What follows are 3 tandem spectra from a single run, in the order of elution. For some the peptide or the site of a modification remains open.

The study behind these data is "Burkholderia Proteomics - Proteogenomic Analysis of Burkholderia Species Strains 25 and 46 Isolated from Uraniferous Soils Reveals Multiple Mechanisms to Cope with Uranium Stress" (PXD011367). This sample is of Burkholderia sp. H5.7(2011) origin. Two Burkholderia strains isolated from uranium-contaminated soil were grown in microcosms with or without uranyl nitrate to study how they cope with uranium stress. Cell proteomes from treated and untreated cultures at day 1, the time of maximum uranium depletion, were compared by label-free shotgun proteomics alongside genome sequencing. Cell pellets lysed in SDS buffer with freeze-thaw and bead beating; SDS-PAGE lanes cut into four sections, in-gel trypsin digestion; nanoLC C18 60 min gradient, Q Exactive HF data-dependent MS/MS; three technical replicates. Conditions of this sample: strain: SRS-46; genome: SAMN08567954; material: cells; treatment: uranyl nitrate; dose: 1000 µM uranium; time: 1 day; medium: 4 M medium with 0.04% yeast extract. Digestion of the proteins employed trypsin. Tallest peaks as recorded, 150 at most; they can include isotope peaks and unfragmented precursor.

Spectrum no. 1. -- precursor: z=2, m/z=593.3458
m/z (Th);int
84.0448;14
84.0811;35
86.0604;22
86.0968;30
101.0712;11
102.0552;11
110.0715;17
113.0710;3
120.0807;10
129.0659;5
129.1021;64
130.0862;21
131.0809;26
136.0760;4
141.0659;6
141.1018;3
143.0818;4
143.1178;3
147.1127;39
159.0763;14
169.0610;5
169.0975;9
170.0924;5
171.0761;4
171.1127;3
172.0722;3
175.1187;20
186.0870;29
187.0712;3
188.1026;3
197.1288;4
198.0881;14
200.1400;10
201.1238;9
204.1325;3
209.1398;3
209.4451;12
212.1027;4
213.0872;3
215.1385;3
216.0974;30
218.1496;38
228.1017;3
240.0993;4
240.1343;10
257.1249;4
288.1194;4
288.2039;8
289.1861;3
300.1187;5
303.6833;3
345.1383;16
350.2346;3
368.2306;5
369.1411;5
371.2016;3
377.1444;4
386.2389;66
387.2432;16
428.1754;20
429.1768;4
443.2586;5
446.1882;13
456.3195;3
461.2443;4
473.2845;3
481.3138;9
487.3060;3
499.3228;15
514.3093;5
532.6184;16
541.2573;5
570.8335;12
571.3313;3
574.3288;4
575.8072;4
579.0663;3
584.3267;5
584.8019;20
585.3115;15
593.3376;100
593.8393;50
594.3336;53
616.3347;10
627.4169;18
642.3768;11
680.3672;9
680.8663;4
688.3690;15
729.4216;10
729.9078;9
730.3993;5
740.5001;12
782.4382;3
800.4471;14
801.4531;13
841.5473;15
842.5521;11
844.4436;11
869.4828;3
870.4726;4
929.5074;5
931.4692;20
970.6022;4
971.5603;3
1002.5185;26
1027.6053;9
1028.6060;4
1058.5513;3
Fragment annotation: none
Putative IDs: not identified
Neutral mass: 1184.677 Da

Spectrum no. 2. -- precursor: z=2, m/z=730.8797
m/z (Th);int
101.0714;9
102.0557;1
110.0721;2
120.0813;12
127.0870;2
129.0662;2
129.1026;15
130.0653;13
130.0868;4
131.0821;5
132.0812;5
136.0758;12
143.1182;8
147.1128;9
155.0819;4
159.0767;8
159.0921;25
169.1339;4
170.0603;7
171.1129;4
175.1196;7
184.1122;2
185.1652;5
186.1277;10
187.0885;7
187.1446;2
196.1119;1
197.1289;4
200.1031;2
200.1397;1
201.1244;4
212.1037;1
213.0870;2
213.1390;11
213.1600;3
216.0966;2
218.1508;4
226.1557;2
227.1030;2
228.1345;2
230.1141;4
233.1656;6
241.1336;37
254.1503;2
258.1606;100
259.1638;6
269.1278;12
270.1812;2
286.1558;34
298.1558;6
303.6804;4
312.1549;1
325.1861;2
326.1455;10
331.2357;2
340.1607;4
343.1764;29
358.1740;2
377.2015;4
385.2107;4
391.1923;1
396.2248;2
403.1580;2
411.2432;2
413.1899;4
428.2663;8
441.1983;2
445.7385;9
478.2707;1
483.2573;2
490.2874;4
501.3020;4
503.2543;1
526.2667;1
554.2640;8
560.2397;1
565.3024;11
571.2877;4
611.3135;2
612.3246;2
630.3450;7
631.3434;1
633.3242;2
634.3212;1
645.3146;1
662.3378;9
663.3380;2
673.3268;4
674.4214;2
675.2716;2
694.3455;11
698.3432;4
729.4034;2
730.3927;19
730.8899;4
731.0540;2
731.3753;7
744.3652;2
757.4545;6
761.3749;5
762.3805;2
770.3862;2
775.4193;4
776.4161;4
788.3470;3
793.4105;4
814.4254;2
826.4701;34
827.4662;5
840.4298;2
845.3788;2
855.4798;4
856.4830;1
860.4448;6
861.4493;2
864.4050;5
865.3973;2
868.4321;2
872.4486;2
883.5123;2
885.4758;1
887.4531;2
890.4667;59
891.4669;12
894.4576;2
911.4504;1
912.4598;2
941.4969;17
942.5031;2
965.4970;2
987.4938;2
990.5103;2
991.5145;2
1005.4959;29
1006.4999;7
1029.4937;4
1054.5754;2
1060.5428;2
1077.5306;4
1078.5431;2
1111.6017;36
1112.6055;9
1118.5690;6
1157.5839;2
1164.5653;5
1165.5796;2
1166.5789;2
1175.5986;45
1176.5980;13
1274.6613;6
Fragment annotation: none
Putative IDs: no confident match
Neutral mass: 1459.745 Da
A peptide near this m/z would explain some peaks: SAAGAASPGVAALSSSQLGDITEK (3+, m/z 730.04): y1 147.1128, b2 159.0767, b3 230.1141, b5 358.1740, y3 377.2015, y4 490.2874, y6 662.3378, y7 775.4193, y9 990.5103

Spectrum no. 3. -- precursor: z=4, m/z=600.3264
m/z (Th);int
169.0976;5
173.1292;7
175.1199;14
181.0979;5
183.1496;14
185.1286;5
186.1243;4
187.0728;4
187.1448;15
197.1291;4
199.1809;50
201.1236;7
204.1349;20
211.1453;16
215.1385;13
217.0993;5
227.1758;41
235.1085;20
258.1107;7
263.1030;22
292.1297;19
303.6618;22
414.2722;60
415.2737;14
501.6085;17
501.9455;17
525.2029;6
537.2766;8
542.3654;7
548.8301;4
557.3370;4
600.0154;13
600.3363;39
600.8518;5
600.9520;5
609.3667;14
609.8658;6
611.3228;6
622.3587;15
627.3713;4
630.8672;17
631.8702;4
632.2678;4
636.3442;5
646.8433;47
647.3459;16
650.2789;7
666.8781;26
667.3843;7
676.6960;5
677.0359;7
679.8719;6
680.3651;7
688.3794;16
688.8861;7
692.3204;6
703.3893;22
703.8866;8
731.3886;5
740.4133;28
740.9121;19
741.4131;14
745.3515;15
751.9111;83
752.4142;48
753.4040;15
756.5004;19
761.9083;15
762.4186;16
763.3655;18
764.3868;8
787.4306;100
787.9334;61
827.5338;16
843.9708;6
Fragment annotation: none
Putative IDs: unassigned
Neutral mass: 2397.276 Da